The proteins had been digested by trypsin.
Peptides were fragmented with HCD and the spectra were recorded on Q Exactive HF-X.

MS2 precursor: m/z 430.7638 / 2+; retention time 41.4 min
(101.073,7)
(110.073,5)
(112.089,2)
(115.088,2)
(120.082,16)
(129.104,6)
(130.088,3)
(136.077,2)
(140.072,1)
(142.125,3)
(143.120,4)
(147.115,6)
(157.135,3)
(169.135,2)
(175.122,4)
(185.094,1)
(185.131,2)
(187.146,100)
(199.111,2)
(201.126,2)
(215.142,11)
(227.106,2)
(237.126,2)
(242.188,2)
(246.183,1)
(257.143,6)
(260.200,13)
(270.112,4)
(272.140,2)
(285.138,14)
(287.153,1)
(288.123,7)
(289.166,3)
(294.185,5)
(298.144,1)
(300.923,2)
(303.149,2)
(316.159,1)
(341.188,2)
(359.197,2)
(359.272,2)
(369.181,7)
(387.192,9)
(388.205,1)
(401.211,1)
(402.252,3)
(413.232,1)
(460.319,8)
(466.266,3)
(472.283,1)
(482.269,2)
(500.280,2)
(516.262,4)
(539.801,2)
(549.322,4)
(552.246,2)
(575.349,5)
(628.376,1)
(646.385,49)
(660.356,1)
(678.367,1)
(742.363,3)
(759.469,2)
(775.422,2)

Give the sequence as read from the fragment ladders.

Precursor m/z 430.7638, charge 2+, neutral mass 859.513 Da.

y series | from C-terminus | start H2O + H+ (19.018):
y1 147.115: +128.097 = K
y2 260.200: +113.085 = L/I
y3 359.272: +99.072 = V
y4 460.319: +101.047 = T
y5 575.349: +115.030 = D
y6 646.385: +71.036 = A
y7 759.469: +113.084 = L/I
Difference between MH+ and the last y ion: 101.05 = T

The b series goes from the N-terminus, and its starting value is a proton (1.007):
b2 215.142: +214.135 = possibly L/I + T (order not shown)
b? 401.211: +186.069 = possibly W, or A + D, or E + G (order not shown)

Peptide match TIADTVLK; calc. mass 859.501 Da. The ladders do not distinguish L from I.

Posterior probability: 0.99
Peak identities:
y1-H2O	129.104
y1-NH3	130.088
y1	147.115
internal IA-CO	157.135
internal IA	185.131
a2	187.146
internal TV	201.126
b2	215.142
y2-H2O	242.188
y2	260.200
internal ADT-H2O	270.112
internal ADT	288.123
y3	359.272
internal ADTV	387.192
b4	401.211
y4	460.319
y5	575.349
y6-H2O	628.376
y6	646.385
y7	759.469